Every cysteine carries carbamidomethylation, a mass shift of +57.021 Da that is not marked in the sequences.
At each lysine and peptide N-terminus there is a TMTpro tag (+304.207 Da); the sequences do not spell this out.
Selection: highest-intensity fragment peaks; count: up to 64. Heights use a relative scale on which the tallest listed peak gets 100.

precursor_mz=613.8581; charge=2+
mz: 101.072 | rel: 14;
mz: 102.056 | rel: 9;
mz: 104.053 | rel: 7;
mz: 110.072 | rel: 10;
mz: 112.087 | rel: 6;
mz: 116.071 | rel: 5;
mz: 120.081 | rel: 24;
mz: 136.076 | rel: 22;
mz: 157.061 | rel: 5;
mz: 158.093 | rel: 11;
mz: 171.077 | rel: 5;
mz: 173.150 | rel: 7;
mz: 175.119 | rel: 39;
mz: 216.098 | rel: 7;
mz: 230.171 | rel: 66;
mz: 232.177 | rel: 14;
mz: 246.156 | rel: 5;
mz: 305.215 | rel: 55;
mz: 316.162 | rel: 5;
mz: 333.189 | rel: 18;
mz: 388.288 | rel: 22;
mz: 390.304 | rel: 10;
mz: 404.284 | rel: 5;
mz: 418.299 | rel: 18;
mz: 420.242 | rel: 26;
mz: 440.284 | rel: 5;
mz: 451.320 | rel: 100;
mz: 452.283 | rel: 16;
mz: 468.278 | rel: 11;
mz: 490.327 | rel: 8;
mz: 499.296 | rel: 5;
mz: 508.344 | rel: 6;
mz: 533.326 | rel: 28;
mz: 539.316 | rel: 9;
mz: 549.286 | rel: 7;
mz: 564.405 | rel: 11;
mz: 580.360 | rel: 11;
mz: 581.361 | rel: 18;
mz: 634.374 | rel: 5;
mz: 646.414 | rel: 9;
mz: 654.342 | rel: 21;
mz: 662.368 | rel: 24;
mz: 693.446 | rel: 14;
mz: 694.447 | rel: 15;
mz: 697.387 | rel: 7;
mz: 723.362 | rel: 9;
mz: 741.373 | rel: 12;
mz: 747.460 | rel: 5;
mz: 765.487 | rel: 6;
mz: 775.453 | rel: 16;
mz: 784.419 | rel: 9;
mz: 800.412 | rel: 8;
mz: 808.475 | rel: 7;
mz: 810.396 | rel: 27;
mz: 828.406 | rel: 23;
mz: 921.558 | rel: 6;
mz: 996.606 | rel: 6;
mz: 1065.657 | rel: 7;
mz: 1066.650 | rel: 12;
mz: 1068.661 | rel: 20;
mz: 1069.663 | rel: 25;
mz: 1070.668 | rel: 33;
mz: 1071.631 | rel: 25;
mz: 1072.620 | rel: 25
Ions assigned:
175.119	y1 +R
246.156	y2 +A
333.189	y3 +S
468.278	b1 +Y
581.361	b2 +L
694.447	b3 +L
765.487	b4 +A
158.093	y1-NH3
316.162	y3-NH3
440.284	a1
102.056	imm(E)
112.087	imm(R-NH3)
136.076	imm(Y)
305.215	tag ion
Interpretation: YLLAESAR
Assignment confidence: 99%
Mods: only the fixed ones
Molecular formula: C49[13C]7H92N12[15N]2O16
Monoisotopic mass: 1225.6991 Da
Mass error: +2.1 ppm
Cleavages seen: 7 of 7
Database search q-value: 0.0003
Order taken from the database: none
Probably mixed in: FSDSSVQSDMK [z=3] - y1 451.320, b2 539.316, b3 654.342, y3 697.387, b4 741.373, y4 784.419, b5 828.406

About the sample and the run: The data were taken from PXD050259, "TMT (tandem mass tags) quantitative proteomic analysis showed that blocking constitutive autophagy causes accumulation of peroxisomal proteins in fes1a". The specimen is from Arabidopsis thaliana. Recorded for this sample: material: seedlings; medium: MS solid medium. Peptides were generated by digestion with trypsin. The measurements used Q Exactive HF as the mass spectrometer and HCD for fragmentation.